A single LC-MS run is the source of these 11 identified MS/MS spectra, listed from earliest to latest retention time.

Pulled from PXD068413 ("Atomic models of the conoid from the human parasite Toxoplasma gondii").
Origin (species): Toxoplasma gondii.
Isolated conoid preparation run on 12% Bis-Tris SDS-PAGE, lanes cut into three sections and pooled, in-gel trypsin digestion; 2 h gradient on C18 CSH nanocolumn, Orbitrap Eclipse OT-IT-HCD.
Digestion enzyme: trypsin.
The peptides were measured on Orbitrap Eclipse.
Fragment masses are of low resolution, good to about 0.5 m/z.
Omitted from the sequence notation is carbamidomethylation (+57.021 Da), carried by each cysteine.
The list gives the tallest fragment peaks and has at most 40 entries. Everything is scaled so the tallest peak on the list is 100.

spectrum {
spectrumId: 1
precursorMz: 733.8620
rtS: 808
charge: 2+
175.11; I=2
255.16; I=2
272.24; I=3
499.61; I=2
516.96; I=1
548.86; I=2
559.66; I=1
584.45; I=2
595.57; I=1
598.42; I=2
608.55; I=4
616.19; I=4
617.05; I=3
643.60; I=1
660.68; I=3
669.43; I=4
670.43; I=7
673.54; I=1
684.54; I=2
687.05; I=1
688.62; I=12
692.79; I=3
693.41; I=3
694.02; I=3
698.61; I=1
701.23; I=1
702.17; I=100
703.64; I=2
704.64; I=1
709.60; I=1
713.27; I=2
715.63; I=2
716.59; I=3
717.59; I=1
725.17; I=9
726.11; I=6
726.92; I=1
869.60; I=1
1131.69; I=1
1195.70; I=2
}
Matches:
1) M[Oxidation]SPHERENVVPR [fairly confident, 90%]
Calculated mass: 1465.7096 Da
From protein: Alpha-1,4 glucan phosphorylase (TGME49_310670, S8EYF4)
Peak assignments: 255.16 = y2-NH3; 272.24 = y2; 548.86 = b9++; 584.45 = y5; 660.68 = y11++; 725.17 = prec-H2O++; 1195.70 = b10

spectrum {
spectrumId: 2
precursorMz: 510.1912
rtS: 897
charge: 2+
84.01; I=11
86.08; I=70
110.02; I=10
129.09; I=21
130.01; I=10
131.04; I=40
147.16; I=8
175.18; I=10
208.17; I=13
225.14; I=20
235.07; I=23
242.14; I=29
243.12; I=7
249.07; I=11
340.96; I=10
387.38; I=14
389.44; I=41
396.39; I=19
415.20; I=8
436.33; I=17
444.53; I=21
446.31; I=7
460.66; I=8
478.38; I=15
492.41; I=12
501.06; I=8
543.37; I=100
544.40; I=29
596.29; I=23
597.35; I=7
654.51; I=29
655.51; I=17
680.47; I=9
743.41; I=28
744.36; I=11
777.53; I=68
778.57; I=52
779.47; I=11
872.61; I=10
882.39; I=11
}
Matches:
1) M[Oxidation]EFCTCR [fairly confident, 90%]
Calculated mass: 1018.3671 Da
From protein: Uncharacterized protein (TGME49_286600, S8FBH9)
Peak assignments: 175.18 = y1; 249.07 = a2; 396.39 = a3; 436.33 = y3; 596.29 = y4; 597.35 = y4 M+1; 743.41 = y5; 744.36 = y5 M+1; 872.61 = y6

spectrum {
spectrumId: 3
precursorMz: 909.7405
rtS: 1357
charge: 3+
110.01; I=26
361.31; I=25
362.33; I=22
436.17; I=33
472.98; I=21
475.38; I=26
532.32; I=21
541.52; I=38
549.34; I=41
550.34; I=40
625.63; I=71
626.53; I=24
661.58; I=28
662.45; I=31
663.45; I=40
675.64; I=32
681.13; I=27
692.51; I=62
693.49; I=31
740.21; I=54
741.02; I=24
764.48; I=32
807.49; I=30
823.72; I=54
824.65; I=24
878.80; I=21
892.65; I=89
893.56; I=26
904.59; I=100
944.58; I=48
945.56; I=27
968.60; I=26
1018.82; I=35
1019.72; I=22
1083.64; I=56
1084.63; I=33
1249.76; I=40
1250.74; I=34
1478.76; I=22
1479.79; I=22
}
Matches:
1) NQQGARPTDDHEEPAHHDSPFWR [fairly confident, 90%]
Calculated mass: 2726.1970 Da
From protein: ribose-phosphate diphosphokinase (TGME49_220100, S8F5K6)
Peak assignments: 110.01 = Imm-H; 361.31 = y2; 472.98 = y7++; 541.52 = y8++; 549.34 = y13+++; 625.63 = y10++ or y15+++; 675.64 = b12++; 681.13 = y11-H2O++; 692.51 = y5; 693.49 = y5 M+1; 740.21 = b13++; 807.49 = y6; 892.65 = b16++; 944.58 = y7; 945.56 = y7 M+1; 968.60 = b9; 1018.82 = b18++; 1083.64 = b10; 1084.63 = b10 M+1; 1249.76 = y10; 1250.74 = y10 M+1; 1478.76 = b13; 1479.79 = b13 M+1

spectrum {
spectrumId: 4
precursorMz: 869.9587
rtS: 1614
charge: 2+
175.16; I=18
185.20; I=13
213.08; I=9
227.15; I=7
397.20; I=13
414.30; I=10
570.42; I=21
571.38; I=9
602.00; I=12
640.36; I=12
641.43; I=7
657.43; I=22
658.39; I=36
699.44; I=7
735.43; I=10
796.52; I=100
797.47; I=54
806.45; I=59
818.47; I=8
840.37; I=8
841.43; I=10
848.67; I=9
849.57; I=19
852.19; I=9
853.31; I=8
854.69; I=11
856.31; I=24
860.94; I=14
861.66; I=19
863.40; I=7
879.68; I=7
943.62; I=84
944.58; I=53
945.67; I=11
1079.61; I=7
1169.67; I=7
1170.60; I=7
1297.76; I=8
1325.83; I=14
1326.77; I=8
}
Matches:
1) LVAATSREDPEGVPAAR [fairly confident, 90%]
Calculated mass: 1737.9010 Da
From protein: Uncharacterized protein (TGME49_234250, S8ETW5)
Peak assignments: 175.16 = y1; 185.20 = a2; 397.20 = y4-NH3; 414.30 = y4; 570.42 = y6; 571.38 = y6 M+1; 796.52 = y8; 797.47 = y8 M+1; 860.94 = prec-H2O++; 943.62 = b9; 944.58 = b9 M+1; 1169.67 = b11; 1170.60 = b11 M+1; 1297.76 = a13; 1325.83 = b13; 1326.77 = b13 M+1

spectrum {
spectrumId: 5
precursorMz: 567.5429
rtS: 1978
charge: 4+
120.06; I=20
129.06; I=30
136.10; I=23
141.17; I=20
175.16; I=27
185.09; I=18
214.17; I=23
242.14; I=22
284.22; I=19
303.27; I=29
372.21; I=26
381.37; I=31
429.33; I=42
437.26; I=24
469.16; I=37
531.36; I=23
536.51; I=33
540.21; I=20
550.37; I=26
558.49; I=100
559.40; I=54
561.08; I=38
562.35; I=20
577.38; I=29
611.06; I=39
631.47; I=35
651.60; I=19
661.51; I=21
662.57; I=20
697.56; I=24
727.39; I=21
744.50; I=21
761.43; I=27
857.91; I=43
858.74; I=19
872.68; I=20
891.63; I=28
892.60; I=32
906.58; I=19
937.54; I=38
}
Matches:
1) RHPEGIALAGAQEPLASHCPR [fairly confident, 90%]
Calculated mass: 2266.1389 Da
From protein: Transmembrane protein (TGME49_245610, S8G007)
Peak assignments: 129.06 = a1; 175.16 = y1; 381.37 = b7++; 577.38 = b5; 697.56 = y13++; 727.39 = y6; 744.50 = b7-NH3; 761.43 = b7; 937.54 = y8

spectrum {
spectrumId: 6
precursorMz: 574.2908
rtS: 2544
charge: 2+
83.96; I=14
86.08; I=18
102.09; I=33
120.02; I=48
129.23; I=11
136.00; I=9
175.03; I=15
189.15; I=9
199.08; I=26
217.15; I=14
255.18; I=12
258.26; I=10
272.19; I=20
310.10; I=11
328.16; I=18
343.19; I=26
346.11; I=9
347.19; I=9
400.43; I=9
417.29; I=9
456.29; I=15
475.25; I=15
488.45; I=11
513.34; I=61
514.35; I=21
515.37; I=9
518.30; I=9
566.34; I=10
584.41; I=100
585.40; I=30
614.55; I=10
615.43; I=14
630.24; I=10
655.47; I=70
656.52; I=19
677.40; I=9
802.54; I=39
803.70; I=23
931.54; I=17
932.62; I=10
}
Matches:
1) ESEFAAGLAPR [confident, 99%]
Calculated mass: 1146.5669 Da
From protein: Uncharacterized protein (TGME49_271090, S8F1J0)
Peak assignments: 86.08 = Imm-L/I; 102.09 = a1; 120.02 = Imm-F; 175.03 = y1; 189.15 = a2; 199.08 = b2-H2O; 217.15 = b2; 255.18 = y2-NH3; 272.19 = y2; 328.16 = b3-H2O; 343.19 = y3; 346.11 = b3; 456.29 = y4; 475.25 = b4-H2O; 513.34 = y5; 514.35 = y5 M+1; 584.41 = y6; 585.40 = y6 M+1; 655.47 = y7; 656.52 = y7 M+1; 802.54 = y8; 803.70 = y8 M+1; 931.54 = y9; 932.62 = y9 M+1

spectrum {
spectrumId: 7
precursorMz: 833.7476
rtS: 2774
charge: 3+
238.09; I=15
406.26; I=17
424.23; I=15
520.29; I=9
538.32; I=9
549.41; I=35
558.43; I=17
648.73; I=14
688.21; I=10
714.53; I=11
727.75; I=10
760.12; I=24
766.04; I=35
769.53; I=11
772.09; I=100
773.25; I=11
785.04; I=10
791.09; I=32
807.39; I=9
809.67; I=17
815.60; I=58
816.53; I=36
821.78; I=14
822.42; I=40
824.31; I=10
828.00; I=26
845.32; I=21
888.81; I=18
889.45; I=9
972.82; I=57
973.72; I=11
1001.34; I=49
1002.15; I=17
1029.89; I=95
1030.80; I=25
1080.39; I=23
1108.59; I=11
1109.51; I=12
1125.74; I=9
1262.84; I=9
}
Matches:
1) EGPGTGGPASAVGAQHGKYEVPFSAK [confident, 99%]
Calculated mass: 2498.2190 Da
From protein: Uncharacterized protein (TGME49_305900, A0A125YLM8)
Peak assignments: 406.26 = b10++; 424.23 = b5-H2O; 538.32 = b7-H2O; 549.41 = y5; 648.73 = y19+++ or y6; 688.21 = b16++; 760.12 = y14++; 791.09 = y25+++; 809.67 = y15++; 828.00 = prec-H2O+++; 845.32 = y16++; 888.81 = y17++; 972.82 = y19++; 1001.34 = y20++; 1029.89 = y21++; 1080.39 = y22++; 1108.59 = y23++ or y10-NH3; 1109.51 = b14; 1125.74 = y10; 1262.84 = y11

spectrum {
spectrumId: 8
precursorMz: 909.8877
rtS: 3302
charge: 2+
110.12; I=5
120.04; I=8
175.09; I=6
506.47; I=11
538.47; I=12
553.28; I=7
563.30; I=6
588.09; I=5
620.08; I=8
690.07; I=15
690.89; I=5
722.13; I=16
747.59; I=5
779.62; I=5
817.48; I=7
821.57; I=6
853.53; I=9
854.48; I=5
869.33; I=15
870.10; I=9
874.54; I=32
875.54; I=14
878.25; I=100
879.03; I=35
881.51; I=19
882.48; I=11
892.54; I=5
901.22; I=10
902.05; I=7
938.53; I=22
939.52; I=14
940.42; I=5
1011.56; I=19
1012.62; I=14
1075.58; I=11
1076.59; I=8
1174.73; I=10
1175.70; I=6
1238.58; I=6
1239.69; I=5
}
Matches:
1) GGFDGFYHGGFNSGPM[Oxidation]R [confident, 99%]
Calculated mass: 1817.7580 Da
From protein: RNA recognition motif-containing protein (TGME49_236540, S8EZK4)
Peak assignments: 110.12 = Imm-H; 120.04 = Imm-F; 175.09 = y1; 538.47 = y10++; 553.28 = a6; 620.08 = y11++ or b12-H2O++; 722.13 = y13++; 779.62 = y14++; 881.51 = y8 or b8; 901.22 = prec-H2O++; 938.53 = y9; 939.52 = y9 M+1; 1075.58 = y10; 1076.59 = y10 M+1

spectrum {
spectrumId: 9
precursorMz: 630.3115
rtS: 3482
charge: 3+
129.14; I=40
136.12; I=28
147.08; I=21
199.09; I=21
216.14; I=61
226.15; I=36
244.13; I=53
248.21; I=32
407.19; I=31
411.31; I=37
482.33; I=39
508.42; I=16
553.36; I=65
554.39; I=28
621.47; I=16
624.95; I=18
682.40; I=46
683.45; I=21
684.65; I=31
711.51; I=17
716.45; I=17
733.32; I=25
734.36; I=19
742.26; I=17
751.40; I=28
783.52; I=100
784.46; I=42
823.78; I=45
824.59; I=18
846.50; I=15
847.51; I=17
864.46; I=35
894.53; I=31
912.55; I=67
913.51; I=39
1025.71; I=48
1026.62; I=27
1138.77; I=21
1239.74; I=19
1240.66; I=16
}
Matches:
1) NEYDKTILETEAAYTK [confident, 99%]
Calculated mass: 1887.9102 Da
From protein: Sjoegren syndrome nuclear autoantigen 1 family protein (TGME49_295450, A0A125YRV3)
Peak assignments: 129.14 = y1-H2O; 136.12 = Imm-Y; 147.08 = y1; 216.14 = a2; 226.15 = b2-H2O; 244.13 = b2; 248.21 = y2; 407.19 = b3; 411.31 = y3; 482.33 = y4; 553.36 = y5; 554.39 = y5 M+1; 682.40 = y6; 683.45 = y6 M+1; 684.65 = y12++; 742.26 = y13++; 751.40 = b6; 783.52 = y7; 784.46 = y7 M+1; 823.78 = y14++; 846.50 = b7-H2O; 847.51 = b7-NH3; 864.46 = b7; 912.55 = y8; 913.51 = y8 M+1; 1025.71 = y9; 1026.62 = y9 M+1; 1138.77 = y10; 1239.74 = y11; 1240.66 = y11 M+1

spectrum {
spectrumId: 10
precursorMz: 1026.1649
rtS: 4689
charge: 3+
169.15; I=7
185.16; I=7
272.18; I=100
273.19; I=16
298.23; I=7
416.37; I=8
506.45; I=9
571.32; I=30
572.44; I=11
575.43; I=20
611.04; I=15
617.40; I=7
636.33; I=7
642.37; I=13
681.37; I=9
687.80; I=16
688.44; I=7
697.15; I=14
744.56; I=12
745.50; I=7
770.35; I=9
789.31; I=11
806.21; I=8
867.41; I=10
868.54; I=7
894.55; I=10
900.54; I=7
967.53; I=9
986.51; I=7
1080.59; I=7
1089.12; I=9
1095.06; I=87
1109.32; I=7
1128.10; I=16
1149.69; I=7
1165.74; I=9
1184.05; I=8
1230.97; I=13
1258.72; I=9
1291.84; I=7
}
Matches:
1) LAAPEPGAGGDAAAAATLALESNASEQAPSDPR [fairly confident, 90%]
Calculated mass: 3075.4745 Da
From protein: Uncharacterized protein (TGME49_272155, S8GJ81)
Peak assignments: 185.16 = b2; 272.18 = y2; 571.32 = y5; 572.44 = y5 M+1; 575.43 = b14++; 611.04 = b15++; 636.33 = b7; 642.37 = y6; 687.80 = b17-H2O++; 697.15 = b17++; 744.56 = b18-H2O++; 770.35 = y7; 789.31 = b19++; 986.51 = y9; 1080.59 = b25-H2O++; 1149.69 = b14; 1258.72 = y12; 1291.84 = b16

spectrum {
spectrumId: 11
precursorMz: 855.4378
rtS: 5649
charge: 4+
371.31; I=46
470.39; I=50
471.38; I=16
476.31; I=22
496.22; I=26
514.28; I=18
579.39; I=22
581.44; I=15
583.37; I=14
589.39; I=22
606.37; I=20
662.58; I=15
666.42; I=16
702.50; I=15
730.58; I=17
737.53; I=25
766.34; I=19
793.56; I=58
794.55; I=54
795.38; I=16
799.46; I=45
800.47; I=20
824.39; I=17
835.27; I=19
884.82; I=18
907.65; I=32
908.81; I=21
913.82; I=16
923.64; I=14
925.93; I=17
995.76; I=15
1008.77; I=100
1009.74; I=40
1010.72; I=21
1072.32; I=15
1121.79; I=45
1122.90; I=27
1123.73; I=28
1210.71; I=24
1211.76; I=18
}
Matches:
1) EDATDLLVRPIELQGACTLLSAEEGASPGHLR [fairly confident, 90%]
Calculated mass: 3417.7198 Da
From protein: non-specific serine/threonine protein kinase (TGME49_229630, S8F350)
Peak assignments: 514.28 = b5-H2O; 579.39 = y5; 662.58 = y13++; 666.42 = y6; 737.53 = y7; 794.55 = y8; 795.38 = y8 M+1; 913.82 = y18++; 923.64 = y9; 925.93 = y26+++; 1123.73 = y11; 1210.71 = y12; 1211.76 = y12 M+1